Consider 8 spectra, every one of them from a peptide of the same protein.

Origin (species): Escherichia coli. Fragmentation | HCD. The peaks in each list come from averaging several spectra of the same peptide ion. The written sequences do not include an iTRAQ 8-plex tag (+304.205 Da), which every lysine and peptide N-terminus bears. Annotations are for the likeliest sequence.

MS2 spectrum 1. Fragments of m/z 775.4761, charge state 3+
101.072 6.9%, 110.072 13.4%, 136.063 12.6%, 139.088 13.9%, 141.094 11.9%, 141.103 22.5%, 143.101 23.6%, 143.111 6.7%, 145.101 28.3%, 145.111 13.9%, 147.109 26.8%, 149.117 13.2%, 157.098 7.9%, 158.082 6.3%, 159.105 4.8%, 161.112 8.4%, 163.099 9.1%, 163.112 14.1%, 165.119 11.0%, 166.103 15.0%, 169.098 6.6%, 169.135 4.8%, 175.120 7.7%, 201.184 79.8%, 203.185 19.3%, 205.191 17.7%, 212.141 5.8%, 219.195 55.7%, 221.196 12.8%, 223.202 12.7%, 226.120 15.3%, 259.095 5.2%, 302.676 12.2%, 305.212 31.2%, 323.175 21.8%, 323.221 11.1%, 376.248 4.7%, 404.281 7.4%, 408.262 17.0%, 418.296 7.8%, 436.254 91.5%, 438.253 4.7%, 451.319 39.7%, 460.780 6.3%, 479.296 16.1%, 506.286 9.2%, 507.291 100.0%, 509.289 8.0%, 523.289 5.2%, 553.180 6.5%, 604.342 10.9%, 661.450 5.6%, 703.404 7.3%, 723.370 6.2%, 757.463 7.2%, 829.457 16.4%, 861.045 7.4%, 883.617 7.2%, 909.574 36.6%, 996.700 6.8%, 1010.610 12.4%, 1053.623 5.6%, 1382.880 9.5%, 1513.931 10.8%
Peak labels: 451.319 is y1 | 883.617 is y2 | 996.700 is y3 | 1382.880 is y7 | 861.045 is y10²⁺ | 909.574 is y11²⁺ | 436.254 is b1 | 507.291 is b2 | 604.342 is b3 | 829.457 is b5 | 408.262 is a1 | 479.296 is a2 | 323.175 is int PPQ | 523.289 is int PPQIS | 101.072 is Q immonium | 305.212 is whole tag
First choice: MAPPQISAEVLKK
Chance of being right: 99%

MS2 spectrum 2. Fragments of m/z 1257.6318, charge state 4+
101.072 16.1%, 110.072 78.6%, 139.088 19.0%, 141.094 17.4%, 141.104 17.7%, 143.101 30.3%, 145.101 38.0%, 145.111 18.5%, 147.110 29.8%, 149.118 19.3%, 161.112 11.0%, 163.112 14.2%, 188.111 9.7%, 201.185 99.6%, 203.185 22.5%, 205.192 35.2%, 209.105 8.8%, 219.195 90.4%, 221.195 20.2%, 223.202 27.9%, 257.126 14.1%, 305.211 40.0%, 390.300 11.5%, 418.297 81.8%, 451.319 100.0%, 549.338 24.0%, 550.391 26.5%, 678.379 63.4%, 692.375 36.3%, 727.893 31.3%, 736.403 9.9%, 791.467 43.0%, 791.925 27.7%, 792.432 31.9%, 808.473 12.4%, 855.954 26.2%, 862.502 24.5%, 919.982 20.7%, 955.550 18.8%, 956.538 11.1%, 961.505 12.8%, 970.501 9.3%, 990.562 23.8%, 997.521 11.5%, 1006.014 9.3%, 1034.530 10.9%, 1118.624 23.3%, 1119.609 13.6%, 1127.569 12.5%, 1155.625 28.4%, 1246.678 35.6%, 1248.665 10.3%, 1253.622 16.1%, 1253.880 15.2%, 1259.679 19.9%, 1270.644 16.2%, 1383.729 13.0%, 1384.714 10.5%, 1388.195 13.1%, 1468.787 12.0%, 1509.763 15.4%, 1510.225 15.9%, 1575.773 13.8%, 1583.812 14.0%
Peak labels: 451.319 is y1 | 550.391 is y2 | 808.473 is y4 | 955.550 is y5 | 1155.625 is y7 | 1270.644 is y8 | 1468.787 is y10 | 1583.812 is y11 | 418.297 is b1 | 549.338 is b2 | 678.379 is b3 | 791.467 is b4 | 862.502 is b5 | 990.562 is b6 | 1118.624 is b7 | 1246.678 is b8 | 1383.729 is b9 | 692.375 is b9²⁺ | 727.893 is b10²⁺ | 791.925 is b11²⁺ | 855.954 is b12²⁺ | 919.982 is b13²⁺ | 970.501 is b14²⁺ | 1006.014 is b15²⁺ | 1034.530 is b16²⁺ | 1127.569 is b18²⁺ | 1253.622 is y8-NH3 | 961.505 is b14-H2O²⁺ | 997.521 is b15-NH3²⁺ | 390.300 is a1 | 209.105 is int HA | 257.126 is int QQ | 101.072 is Q immonium | 110.072 is H immonium | 305.211 is whole tag | 792.432 is b11²⁺ isotope | 956.538 is y5 isotope | 1119.609 is b7 isotope | 1384.714 is b9 isotope
First choice: LMEIAQQQHAQQQTAGADASANNAKDDDVVDAEFEEVK
Chance of being right: 99%

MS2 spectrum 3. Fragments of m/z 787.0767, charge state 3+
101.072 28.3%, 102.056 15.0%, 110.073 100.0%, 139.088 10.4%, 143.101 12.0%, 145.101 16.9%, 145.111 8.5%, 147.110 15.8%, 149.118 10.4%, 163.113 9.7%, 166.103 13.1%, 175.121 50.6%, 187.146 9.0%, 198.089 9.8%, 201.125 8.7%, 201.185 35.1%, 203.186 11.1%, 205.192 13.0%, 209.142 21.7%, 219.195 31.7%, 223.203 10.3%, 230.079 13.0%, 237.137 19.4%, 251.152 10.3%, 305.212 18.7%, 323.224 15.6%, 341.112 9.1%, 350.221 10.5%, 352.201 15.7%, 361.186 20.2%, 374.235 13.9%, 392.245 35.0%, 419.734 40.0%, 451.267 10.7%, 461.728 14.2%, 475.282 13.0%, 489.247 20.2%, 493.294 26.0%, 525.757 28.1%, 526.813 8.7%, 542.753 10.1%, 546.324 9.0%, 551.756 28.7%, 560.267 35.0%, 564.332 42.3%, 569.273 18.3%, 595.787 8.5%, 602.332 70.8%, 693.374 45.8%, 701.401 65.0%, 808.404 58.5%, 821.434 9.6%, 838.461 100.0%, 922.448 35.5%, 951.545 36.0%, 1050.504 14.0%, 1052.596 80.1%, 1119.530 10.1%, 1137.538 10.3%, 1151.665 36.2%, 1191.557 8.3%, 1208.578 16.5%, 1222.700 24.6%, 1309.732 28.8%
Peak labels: 175.121 is y1 | 361.186 is y3 | 489.247 is y4 | 602.332 is y5 | 701.401 is y6 | 838.461 is y7 | 419.734 is y7²⁺ | 951.545 is y8 | 1052.596 is y9 | 1151.665 is y10 | 1222.700 is y11 | 1309.732 is y12 | 392.245 is b1 | 493.294 is b2 | 564.332 is b3 | 693.374 is b4 | 808.404 is b5 | 922.448 is b6 | 1050.504 is b7 | 1137.538 is b8 | 1208.578 is b9 | 821.434 is y7-NH3 | 475.282 is b2-H2O | 546.324 is b3-H2O | 1119.530 is b8-H2O | 1191.557 is b9-NH3 | 201.125 is int VT | 209.142 is int HV-CO | 230.079 is int DN | 237.137 is int HV | 251.152 is int IH | 350.221 is int IHV | 352.201 is int TIH | 451.267 is int VTIH | 101.072 is Q immonium | 102.056 is E immonium | 110.073 is H immonium | 305.212 is whole tag
First choice: STAEDNQSAVTIHVLQGER
Chance of being right: 99%

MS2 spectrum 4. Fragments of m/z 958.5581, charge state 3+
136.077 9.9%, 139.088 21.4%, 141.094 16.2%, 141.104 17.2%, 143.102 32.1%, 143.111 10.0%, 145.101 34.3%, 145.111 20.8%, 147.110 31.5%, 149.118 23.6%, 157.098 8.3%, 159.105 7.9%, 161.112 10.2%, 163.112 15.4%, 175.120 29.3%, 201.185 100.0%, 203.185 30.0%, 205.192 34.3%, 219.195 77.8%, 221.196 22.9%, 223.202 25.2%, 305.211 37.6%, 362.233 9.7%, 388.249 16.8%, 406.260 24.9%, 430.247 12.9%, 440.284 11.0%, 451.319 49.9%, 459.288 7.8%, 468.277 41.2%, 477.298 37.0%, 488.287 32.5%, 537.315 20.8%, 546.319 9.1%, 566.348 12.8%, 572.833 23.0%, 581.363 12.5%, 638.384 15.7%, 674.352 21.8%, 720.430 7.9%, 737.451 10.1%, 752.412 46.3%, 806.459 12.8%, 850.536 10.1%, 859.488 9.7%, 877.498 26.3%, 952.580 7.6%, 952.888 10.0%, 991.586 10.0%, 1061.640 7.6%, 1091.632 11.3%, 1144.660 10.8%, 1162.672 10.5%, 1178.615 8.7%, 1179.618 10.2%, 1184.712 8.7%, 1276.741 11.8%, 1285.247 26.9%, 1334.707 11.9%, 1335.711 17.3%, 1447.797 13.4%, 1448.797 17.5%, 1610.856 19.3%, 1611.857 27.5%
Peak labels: 451.319 is y1 | 566.348 is y2 | 752.412 is y4 | 1184.712 is y5 | 406.260 is b1 | 477.298 is b2 | 806.459 is b5 | 877.498 is b6 | 1091.632 is b8 | 1162.672 is b9 | 1061.640 is b15²⁺ | 459.288 is b2-H2O | 859.488 is b6-H2O | 1144.660 is b9-H2O | 952.888 is parent-NH3³⁺ | 305.211 is whole tag
First choice: TAIESALTALETALKGEDK
Chance of being right: 99%

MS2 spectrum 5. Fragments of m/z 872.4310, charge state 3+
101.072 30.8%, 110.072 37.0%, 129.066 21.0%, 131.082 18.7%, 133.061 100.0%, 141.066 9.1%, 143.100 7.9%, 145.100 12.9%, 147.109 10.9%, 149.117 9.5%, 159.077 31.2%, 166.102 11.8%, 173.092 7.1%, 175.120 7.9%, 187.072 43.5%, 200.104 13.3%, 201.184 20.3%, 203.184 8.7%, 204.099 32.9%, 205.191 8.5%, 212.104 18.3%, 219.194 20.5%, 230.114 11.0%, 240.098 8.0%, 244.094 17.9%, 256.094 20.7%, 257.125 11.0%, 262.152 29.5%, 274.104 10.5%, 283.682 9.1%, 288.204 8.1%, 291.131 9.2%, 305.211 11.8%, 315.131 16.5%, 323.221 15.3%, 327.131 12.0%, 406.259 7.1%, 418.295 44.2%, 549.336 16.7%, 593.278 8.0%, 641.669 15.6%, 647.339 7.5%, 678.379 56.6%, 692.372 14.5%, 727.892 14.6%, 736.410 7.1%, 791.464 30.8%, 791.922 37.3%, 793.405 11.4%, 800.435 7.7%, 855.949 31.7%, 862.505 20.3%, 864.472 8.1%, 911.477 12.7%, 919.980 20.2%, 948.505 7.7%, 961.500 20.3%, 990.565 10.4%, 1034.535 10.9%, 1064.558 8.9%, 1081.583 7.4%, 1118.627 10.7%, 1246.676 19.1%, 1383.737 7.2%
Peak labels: 133.061 is y1 | 204.099 is y2 | 291.131 is y3 | 418.295 is b1 | 549.336 is b2 | 678.379 is b3 | 791.464 is b4 | 862.505 is b5 | 990.565 is b6 | 1118.627 is b7 | 1246.676 is b8 | 1383.737 is b9 | 692.372 is b9²⁺ | 727.892 is b10²⁺ | 791.922 is b11²⁺ | 855.949 is b12²⁺ | 919.980 is b13²⁺ | 1034.535 is b16²⁺ | 187.072 is y2-NH3 | 274.104 is y3-NH3 | 911.477 is b13-NH3²⁺ | 961.500 is b14-H2O²⁺ | 129.066 is int AG | 131.082 is int AS-CO | 141.066 is int AS-H2O | 145.100 is int TA-CO | 159.077 is int AS | 173.092 is int TA | 200.104 is int AQ | 212.104 is int QT-H2O | 230.114 is int QT | 244.094 is int GAD | 257.125 is int QQ | 315.131 is int AGAD | 101.072 is Q immonium | 110.072 is H immonium | 305.211 is whole tag
First choice: LMEIAQQQHAQQQTAGADASAN
Chance of being right: 99%

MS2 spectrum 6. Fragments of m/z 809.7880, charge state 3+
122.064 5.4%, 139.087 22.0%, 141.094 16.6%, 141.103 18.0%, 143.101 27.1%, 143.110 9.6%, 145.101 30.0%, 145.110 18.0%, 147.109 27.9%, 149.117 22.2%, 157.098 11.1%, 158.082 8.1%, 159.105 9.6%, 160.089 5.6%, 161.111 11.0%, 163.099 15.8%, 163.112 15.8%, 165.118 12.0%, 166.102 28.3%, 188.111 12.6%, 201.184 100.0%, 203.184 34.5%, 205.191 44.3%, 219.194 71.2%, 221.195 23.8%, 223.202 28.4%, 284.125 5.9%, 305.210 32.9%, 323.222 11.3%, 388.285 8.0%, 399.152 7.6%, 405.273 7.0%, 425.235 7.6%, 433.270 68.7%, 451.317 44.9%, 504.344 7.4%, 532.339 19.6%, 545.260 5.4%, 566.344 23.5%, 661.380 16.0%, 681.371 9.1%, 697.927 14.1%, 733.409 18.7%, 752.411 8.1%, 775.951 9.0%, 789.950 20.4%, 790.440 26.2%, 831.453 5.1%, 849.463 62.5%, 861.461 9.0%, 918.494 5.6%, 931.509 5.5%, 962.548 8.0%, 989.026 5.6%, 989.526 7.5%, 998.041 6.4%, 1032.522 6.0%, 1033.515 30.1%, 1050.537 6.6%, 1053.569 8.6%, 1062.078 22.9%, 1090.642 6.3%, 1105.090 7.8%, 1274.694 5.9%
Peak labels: 451.317 is y1 | 566.344 is y2 | 681.371 is y3 | 752.411 is y4 | 849.463 is y5 | 425.235 is y5²⁺ | 962.548 is y6 | 697.927 is y7²⁺ | 998.041 is y13²⁺ | 433.270 is b1 | 532.339 is b2 | 661.380 is b3 | 861.461 is b5 | 1033.515 is b7 | 733.409 is b8²⁺ | 789.950 is b9²⁺ | 931.509 is b12²⁺ | 989.026 is b13²⁺ | 831.453 is y5-H2O | 989.526 is y13-NH3²⁺ | 405.273 is a1 | 504.344 is a2 | 284.125 is int PAD | 399.152 is int PADD | 305.210 is whole tag | 790.440 is b9²⁺ isotope
First choice: QVEEAGDKLPADDK
Chance of being right: 99%

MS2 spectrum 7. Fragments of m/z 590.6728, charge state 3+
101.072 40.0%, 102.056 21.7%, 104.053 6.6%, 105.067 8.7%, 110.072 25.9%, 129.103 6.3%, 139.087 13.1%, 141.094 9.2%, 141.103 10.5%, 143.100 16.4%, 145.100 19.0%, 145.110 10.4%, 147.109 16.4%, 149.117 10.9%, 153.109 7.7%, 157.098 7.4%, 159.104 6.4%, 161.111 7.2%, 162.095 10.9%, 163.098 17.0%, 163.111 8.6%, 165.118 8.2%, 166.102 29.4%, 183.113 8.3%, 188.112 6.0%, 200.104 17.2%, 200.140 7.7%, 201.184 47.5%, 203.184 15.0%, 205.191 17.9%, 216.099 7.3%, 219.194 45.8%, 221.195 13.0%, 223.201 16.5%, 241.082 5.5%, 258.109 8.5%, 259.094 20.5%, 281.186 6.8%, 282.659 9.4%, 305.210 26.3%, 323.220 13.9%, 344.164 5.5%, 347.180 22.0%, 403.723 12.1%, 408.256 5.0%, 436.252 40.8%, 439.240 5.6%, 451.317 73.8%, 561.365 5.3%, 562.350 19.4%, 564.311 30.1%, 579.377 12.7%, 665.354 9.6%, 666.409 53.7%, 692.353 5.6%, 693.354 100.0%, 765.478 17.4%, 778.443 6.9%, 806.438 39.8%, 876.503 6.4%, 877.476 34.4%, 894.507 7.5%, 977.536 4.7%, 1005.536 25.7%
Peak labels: 451.317 is y1 | 579.377 is y2 | 666.409 is y3 | 765.478 is y4 | 436.252 is b1 | 564.311 is b2 | 693.354 is b3 | 806.438 is b4 | 877.476 is b5 | 1005.536 is b6 | 561.365 is y2-H2O | 562.350 is y2-NH3 | 876.503 is y5-NH3 | 408.256 is a1 | 665.354 is a3 | 778.443 is a4 | 977.536 is a6 | 200.104 is int AQ | 216.099 is int SQ | 258.109 is int QE | 101.072 is Q immonium | 102.056 is E immonium | 104.053 is M immonium | 305.210 is whole tag
First choice: MQELAQVSQK
Chance of being right: 99%

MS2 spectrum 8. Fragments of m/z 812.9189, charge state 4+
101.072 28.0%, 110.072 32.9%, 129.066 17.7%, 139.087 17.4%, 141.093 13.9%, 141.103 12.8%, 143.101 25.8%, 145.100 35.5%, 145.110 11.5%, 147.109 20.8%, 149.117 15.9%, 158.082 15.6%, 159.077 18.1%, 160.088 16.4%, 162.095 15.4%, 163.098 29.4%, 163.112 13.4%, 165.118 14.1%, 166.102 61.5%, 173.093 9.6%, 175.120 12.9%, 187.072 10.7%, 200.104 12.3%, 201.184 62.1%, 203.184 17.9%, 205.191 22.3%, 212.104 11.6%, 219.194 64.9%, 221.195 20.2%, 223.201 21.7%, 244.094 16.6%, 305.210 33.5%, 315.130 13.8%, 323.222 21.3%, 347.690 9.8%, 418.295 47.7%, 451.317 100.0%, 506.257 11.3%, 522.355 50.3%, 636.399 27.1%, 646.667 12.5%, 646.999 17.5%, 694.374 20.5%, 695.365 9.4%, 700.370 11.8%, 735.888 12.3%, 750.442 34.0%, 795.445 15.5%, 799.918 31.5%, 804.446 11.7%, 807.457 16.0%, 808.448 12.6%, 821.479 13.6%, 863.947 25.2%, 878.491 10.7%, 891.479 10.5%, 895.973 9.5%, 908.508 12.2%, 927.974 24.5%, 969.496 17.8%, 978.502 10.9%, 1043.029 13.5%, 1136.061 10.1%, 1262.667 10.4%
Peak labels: 451.317 is y1 | 522.355 is y2 | 636.399 is y3 | 750.442 is y4 | 821.479 is y5 | 908.508 is y6 | 418.295 is b1 | 694.374 is b3 | 807.457 is b4 | 878.491 is b5 | 1262.667 is b8 | 700.370 is b9²⁺ | 735.888 is b10²⁺ | 799.918 is b11²⁺ | 863.947 is b12²⁺ | 927.974 is b13²⁺ | 978.502 is b14²⁺ | 804.446 is y5-NH3 | 891.479 is y6-NH3 | 969.496 is b14-H2O²⁺ | 200.104 is int AGA | 244.094 is int GAD | 315.130 is int AGAD | 101.072 is Q immonium | 110.072 is H immonium | 305.210 is whole tag | 695.365 is b3 isotope | 808.448 is b4 isotope
First choice: LM(ox)EIAQQQHAQQQTAGADASANNAK
Chance of being right: 99%

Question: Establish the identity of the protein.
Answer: Chaperone protein DnaK (dnaK, P0A6Y8).

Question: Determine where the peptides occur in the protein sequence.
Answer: MAPPQISAEVLKK (110-122), STAEDNQSAVTIHVLQGER (427-445), QVEEAGDKLPADDK (549-562), TAIESALTALETALKGEDK (563-581), MQELAQVSQK (588-597), LMEIAQQQHAQQQTAGADASAN (598-619), LMEIAQQQHAQQQTAGADASANNAK (598-622), LMEIAQQQHAQQQTAGADASANNAKDDDVVDAEFEEVK (598-635).

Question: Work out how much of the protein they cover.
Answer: They cover 18% of the protein, 113 of its 638 residues.